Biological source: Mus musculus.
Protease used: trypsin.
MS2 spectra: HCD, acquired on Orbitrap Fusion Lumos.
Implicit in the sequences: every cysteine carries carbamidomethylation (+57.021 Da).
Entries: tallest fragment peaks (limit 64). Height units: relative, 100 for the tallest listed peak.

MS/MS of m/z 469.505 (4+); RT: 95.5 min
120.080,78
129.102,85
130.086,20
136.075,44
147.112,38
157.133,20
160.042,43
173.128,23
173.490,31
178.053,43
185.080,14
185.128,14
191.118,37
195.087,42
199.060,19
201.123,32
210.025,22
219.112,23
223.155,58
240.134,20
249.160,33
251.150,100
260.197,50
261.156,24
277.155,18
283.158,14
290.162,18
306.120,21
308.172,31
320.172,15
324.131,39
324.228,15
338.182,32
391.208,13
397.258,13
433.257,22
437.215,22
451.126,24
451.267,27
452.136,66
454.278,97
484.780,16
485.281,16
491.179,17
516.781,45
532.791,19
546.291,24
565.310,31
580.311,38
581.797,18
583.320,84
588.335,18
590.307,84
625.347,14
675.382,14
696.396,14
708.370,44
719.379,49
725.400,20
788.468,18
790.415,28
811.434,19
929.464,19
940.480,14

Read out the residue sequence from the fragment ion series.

A neutral mass of 1873.991 Da follows from the precursor at m/z 469.505 with charge 4+.

y ions, from the C-terminus, starting at water plus a proton (19.018):
y1 147.112: +128.094 = K
y2 260.197: +113.085 = L/I
y3 397.258: +137.061 = H
y4 454.278: +57.020 = G
y5 583.320: +129.042 = E
y6 696.396: +113.076 = L/I
y7 811.434: +115.038 = D
y8 940.480: +129.046 = E
Spacing between the final y ion and MH+: 934.52 = an unread stretch

The b series is read from the N-terminus and starts from a proton (1.007):
b2 251.150: +250.143 = perhaps H + L/I (order unknown)
b3 338.182: +87.032 = S
b4 451.267: +113.085 = L/I
b5 580.311: +129.044 = E
b6 708.370: +128.059 = Q

b 708.370 plus y 940.480 differs from the neutral mass plus two protons by 227.16 = perhaps A + R, or K + V (order unknown)

From these steps alone: {250.143}SLEQ{227.16}EDLEGHLK. L = Leu or Ile.

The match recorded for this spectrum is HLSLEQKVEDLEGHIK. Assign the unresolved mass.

HL weighs 250.143, for the gap of 250.143.
KV weighs 227.163, for the gap of 227.16.
Peptide mass: 1873.990 Da (calculated).

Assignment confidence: very strong, 99%
Fragment assignments: 129.102 (y1-H2O+), 130.086 (y1-NH3+), 147.112 (y1+), 173.128 (int. LS-CO), 195.087 (int. GH), 201.123 (int. LS), 223.155 (a2+), 251.150 (b2+), 260.197 (y2+), 283.158 (y5-H2O++), 306.120 (int. EGH-H2O), 308.172 (int. GHI), 320.172 (b3-H2O+), 324.131 (int. EGH), 338.182 (b3+), 397.258 (y3+), 433.257 (b4-H2O+), 437.215 (int. LEGH), 451.267 (b4+), 454.278 (y4+), 532.791 (b9++), 565.310 (y5-H2O+), 580.311 (b5+), 581.797 (b10-NH3++), 583.320 (y5+), 590.307 (b10++), 696.396 (y6+), 708.370 (b6+), 811.434 (y7+), 940.480 (y8+)